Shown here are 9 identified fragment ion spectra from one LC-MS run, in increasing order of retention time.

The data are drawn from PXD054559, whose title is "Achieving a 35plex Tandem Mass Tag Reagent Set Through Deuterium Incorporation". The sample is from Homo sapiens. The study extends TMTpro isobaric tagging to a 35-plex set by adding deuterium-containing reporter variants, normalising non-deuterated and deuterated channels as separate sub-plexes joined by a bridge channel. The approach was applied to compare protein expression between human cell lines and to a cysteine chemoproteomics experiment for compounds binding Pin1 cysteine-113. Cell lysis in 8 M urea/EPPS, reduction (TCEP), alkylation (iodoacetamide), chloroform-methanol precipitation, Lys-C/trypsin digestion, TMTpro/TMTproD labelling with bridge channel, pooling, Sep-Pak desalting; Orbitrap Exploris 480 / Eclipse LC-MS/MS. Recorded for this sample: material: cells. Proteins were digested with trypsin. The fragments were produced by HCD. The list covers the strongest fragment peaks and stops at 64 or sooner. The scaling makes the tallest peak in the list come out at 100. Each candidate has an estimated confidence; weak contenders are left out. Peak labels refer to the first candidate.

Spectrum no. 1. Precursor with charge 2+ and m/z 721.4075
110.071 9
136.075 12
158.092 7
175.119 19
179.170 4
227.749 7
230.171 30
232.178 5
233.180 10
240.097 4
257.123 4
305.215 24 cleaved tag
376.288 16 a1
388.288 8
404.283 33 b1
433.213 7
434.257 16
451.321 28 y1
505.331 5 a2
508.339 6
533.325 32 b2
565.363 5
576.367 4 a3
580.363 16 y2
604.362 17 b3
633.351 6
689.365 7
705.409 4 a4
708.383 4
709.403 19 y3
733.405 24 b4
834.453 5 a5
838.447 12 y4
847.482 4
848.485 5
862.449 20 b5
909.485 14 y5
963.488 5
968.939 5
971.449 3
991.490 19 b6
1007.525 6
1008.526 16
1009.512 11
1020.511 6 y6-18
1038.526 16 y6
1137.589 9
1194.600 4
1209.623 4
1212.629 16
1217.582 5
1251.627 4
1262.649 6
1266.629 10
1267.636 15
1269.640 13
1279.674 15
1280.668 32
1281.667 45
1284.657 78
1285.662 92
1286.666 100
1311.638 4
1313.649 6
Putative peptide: (+304.21)-VEAEEEK(+304.21)
How sure: 99%
Runners-up: -
Modified residues: a TMTpro tag on the N-terminus and a TMTpro tag on K7
Error: +3.3 ppm
Bonds covered: 6 of 6

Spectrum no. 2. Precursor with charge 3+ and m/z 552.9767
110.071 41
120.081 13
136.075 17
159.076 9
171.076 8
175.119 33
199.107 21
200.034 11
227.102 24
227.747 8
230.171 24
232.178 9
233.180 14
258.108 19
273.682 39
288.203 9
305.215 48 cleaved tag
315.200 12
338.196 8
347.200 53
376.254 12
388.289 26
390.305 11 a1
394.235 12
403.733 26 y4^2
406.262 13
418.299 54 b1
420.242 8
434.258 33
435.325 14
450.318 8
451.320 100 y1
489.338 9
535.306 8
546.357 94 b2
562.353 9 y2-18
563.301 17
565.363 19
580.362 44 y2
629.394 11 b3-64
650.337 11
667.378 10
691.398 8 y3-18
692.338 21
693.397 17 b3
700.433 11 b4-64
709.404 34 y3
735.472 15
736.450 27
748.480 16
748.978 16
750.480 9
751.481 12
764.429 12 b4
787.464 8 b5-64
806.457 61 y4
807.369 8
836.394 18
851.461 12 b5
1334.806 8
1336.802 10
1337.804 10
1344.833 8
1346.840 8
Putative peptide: (+304.21)-LQM(+15.99)ASPEEK(+304.21)
How sure: 99%
Runners-up: -
Modified residues: a TMTpro tag on the N-terminus, oxidation on M3 and a TMTpro tag on K9
Error: +2.0 ppm
Bonds covered: 8 of 8

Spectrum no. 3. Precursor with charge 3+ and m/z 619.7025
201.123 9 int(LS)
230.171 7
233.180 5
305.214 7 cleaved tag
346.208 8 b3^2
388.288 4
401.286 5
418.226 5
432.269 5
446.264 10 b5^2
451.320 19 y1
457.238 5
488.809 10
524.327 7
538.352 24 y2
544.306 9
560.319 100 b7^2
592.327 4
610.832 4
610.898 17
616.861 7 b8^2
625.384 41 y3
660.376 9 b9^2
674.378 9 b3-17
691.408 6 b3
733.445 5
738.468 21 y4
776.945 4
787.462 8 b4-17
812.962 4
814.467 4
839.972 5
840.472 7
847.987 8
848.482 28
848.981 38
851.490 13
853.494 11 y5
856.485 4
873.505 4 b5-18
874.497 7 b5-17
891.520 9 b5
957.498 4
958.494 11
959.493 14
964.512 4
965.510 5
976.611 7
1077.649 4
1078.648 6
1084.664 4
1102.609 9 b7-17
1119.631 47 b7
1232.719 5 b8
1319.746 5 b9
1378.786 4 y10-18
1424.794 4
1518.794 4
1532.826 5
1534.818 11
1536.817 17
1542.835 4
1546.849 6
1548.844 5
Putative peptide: (+304.21)-RTELSIDISSK(+304.21)
How sure: 99%
Runners-up: -
Modified residues: a TMTpro tag on the N-terminus and a TMTpro tag on K11
Error: -0.4 ppm
Bonds covered: 7 of 10

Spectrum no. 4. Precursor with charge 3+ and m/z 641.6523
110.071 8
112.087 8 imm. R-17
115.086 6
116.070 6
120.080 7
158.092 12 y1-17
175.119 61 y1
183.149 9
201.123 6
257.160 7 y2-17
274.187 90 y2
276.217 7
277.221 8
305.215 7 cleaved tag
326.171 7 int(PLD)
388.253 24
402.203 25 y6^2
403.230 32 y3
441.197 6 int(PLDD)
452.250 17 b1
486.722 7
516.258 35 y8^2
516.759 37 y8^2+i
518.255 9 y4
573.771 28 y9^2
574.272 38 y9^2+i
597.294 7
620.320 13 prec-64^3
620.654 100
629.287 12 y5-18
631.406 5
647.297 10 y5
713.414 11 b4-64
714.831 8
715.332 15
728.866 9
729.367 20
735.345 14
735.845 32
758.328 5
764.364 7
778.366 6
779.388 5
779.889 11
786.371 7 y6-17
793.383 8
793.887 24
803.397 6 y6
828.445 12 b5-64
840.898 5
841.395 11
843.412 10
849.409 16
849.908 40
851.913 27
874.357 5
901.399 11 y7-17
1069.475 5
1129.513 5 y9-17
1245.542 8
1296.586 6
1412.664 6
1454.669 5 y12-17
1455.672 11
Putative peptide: (+304.21)-M(+15.99)PLDDLDREDEVR
How sure: 99%
Runners-up: -
Modified residues: a TMTpro tag on the N-terminus and oxidation on M1
Error: -1.3 ppm
Bonds covered: 9 of 12

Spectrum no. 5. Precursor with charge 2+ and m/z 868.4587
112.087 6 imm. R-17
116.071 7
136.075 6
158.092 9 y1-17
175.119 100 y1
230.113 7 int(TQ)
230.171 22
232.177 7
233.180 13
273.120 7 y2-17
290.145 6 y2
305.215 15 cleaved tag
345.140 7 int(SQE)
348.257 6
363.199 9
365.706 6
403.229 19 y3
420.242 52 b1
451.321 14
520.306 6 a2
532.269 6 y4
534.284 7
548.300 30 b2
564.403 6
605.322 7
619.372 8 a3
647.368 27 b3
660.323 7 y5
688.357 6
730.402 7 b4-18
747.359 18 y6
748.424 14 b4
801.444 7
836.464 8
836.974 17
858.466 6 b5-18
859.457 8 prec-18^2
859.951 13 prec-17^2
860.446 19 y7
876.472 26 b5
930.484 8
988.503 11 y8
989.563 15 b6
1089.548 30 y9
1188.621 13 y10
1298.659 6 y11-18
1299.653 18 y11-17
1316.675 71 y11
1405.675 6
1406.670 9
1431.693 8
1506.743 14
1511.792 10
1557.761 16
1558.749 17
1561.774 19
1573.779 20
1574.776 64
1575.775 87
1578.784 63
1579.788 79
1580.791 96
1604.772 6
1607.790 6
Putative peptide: (+304.21)-DQVTQLSQELDR
How sure: 99%
Runners-up: -
Modified residues: a TMTpro tag on the N-terminus
Error: -2.6 ppm
Bonds covered: 11 of 11

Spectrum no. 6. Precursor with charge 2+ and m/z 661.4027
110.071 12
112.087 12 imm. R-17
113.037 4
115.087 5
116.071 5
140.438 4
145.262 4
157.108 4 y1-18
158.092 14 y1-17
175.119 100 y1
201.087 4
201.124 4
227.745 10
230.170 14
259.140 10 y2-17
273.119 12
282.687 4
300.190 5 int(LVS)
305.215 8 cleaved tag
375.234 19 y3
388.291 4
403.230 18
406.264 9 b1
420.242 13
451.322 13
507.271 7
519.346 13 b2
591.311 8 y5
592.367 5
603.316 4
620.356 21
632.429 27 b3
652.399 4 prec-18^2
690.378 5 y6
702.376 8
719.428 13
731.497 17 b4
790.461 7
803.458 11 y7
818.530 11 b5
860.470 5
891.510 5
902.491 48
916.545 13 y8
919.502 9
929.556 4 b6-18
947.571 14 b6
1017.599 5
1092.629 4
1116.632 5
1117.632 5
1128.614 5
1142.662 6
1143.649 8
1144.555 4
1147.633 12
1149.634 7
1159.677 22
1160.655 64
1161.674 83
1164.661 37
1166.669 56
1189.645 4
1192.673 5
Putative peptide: (+304.21)-TLLVSEVTR
How sure: 99%
Runners-up: -
Modified residues: a TMTpro tag on the N-terminus
Error: -2.2 ppm
Bonds covered: 7 of 8

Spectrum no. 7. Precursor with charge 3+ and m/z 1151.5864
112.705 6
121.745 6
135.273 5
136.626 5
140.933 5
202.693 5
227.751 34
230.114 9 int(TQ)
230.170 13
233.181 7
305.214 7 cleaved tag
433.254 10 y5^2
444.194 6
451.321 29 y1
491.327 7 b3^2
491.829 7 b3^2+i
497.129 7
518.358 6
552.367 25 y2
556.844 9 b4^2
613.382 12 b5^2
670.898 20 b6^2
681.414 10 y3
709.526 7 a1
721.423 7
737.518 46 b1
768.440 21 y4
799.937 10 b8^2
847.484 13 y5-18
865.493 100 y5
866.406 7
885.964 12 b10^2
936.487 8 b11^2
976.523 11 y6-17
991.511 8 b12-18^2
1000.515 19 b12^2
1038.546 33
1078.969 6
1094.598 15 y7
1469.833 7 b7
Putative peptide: (+304.21)-K(+304.21)PFMLDEEGDTQTEETQPSETK(+304.21)
How sure: 99%
Runners-up: -
Modified residues: a TMTpro tag on the N-terminus, a TMTpro tag on K1 and a TMTpro tag on K22
Error: -3.3 ppm
Bonds covered: 16 of 21

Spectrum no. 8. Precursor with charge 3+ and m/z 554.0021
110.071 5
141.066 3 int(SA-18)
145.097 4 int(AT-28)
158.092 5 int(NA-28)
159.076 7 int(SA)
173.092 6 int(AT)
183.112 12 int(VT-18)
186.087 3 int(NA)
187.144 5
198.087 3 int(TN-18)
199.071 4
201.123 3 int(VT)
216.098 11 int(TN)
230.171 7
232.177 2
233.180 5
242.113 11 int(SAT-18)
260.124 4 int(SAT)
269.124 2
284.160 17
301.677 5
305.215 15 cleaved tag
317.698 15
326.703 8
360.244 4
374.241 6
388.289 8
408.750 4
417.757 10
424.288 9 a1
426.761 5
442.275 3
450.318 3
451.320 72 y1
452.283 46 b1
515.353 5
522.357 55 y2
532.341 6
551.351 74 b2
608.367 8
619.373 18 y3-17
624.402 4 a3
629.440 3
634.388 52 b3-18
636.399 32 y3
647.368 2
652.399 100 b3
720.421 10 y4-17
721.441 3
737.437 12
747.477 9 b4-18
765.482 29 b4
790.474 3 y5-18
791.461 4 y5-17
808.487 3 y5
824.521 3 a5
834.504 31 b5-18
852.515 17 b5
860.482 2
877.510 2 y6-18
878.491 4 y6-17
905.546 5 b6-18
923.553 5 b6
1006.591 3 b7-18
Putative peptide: (+304.21)-FVTLSATNAK(+304.21)
How sure: 99%
Runners-up: -
Modified residues: a TMTpro tag on the N-terminus and a TMTpro tag on K10
Error: -0.5 ppm
Bonds covered: 9 of 9

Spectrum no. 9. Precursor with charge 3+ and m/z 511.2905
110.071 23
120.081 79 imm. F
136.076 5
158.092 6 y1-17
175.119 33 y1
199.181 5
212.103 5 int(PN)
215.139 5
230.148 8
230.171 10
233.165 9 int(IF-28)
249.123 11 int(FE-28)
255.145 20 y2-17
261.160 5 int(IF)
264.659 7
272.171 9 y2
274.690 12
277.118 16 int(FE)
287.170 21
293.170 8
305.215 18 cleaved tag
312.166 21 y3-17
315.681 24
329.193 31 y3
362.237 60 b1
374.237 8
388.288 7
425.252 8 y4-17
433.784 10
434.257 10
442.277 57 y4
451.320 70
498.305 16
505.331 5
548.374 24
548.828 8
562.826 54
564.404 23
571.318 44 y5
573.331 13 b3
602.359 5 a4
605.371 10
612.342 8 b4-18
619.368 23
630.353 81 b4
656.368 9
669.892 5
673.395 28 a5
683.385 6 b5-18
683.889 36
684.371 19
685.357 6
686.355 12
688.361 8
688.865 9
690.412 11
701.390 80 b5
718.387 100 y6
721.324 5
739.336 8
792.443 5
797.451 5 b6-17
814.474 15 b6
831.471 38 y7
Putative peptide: (+304.21)-GPNGAIFELGPR
How sure: 99%
Runners-up: -
Modified residues: a TMTpro tag on the N-terminus
Error: +1.1 ppm
Bonds covered: 10 of 11